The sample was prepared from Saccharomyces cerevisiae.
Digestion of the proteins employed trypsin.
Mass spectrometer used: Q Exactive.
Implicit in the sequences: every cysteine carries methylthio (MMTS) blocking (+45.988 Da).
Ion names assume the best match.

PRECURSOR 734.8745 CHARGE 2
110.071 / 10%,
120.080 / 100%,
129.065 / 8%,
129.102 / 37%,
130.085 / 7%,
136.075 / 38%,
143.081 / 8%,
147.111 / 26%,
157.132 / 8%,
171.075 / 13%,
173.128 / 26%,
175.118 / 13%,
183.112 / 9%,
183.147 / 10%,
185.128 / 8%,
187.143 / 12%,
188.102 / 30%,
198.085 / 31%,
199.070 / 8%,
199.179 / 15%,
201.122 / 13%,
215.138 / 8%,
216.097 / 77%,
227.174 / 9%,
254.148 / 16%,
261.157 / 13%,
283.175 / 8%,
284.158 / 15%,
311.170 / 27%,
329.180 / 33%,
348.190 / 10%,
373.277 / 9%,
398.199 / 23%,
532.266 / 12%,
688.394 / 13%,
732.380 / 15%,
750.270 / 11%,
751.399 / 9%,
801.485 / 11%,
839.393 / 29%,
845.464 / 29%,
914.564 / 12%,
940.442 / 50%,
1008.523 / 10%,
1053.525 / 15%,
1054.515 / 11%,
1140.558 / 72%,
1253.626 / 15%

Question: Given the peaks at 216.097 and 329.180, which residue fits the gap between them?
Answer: The spacing of 113.083 matches leucine or isoleucine (L/I), whose residue mass is 113.084.

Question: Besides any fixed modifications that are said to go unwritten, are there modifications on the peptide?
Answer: No modification to report.

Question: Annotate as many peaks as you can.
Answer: 147.111 y1 +K, 373.277 y3 +LL, 839.393 y7, 940.442 y8 +T, 1053.525 y9 +L, 1140.558 y10 +S, 1253.626 y11 +L, 216.097 b2 +NT, 329.180 b3 +L, 129.102 y1-H2O, 130.085 y1-NH3, 198.085 b2-H2O, 199.070 b2-NH3, 311.170 b3-H2O, 398.199 b4-H2O, 188.102 a2, 187.143 TL-CO internal, 199.179 LL-CO internal, 215.138 TL internal, 227.174 LL internal

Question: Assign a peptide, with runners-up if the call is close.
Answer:
- NTLSLTTCTDLLK (prob. 99%)
Probably co-isolated: LSFLYLVTGDVNK, charge 2, m/z 734.91; its peaks: 201.122 b2, 348.190 b3, 532.266 y5, 732.380 y7, 845.464 y8, 1008.523 y9